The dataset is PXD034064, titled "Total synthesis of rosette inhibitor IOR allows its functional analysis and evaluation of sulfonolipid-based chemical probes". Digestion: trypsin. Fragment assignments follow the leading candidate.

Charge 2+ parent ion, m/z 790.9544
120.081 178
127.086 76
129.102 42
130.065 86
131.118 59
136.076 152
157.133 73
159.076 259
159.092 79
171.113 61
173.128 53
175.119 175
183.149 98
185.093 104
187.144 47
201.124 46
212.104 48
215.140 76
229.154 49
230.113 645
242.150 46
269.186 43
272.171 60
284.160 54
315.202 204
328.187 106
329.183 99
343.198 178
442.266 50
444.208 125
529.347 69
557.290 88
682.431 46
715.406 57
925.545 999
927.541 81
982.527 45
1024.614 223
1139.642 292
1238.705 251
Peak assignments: y1 +R at 175.119, y5 at 529.347, y7 +GE at 715.406, y9 +PI at 925.545, y10 +V at 1024.614, y11 +D at 1139.642, y12 +V at 1238.705, b2 +TG at 159.076, b3 +A at 230.113, b4 +I at 343.198, b5 +V at 442.266, b6 +D at 557.290, b3-H2O at 212.104, a4 at 315.202, internal-IG at 171.113, internal-GAI at 242.150, internal-IVD at 328.187
Peptide: TGAIVDVPIGEALLGR
Reliability: 99%
PTMs: none
Monoisotopic mass: 1579.8934 Da
Precursor mass error: +0.6 ppm
Protein match: ATP synthase subunit alpha (PTSG_09890, F2UNF4)
Organism: Salpingoeca rosetta
Measured neutral mass: 1579.894 Da